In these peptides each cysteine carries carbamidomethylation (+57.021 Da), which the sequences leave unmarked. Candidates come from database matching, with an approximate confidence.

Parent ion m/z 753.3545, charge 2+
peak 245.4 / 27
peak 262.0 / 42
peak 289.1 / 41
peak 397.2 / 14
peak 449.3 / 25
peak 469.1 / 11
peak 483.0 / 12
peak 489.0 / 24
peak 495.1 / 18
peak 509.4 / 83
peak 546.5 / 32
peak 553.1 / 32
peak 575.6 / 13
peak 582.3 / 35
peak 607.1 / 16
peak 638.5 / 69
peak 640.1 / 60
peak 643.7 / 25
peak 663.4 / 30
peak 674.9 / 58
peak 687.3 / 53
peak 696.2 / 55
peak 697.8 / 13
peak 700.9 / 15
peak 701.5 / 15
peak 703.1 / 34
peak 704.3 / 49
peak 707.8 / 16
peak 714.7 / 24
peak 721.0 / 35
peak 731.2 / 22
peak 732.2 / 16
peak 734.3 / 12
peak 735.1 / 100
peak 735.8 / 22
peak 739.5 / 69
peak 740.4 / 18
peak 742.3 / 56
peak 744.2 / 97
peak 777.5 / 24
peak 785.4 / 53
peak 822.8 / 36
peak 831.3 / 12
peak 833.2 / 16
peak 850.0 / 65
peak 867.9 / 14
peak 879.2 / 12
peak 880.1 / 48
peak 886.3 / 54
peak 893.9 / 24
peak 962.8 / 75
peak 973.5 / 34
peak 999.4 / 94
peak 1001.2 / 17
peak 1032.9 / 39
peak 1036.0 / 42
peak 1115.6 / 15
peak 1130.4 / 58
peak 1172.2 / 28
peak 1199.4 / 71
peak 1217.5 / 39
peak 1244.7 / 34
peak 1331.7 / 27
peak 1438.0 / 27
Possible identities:
1. NFNMLTFEGYNR, 90%
Chemical formula: C67H96N18O20S
Mass error: +11.6 ppm
Share of listed intensity explained: 33%
From protein: Ribosome maturation factor RimM (rimM, A0A2T5IAE2)
Residues whose order the peaks leave open: F7-E8, G9-Y10
Explained peaks:
262.0  b2
289.1  y2
489.0  b4-H2O
509.4  y4
696.2  y11^2+
744.2  parent-H2O^2+
785.4  y6
886.3  y7
999.4  y8
1130.4  y9
1199.4  b10-H2O
1217.5  b10
1244.7  y10
1331.7  b11

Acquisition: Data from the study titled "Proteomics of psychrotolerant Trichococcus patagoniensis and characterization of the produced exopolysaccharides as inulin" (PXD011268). Material from Trichococcus patagoniensis was analysed. The sample: strain: DSM 18806T; material: cells; treatment: growth at 30 °C; extract: French press lysate, in-gel tryptic digest; fraction: gel slice d. The peptides come from proteins digested with trypsin. Fragmentation was carried out by CID, with LTQ Orbitrap as the instrument. MS2 resolution: low (0.5 m/z tolerance).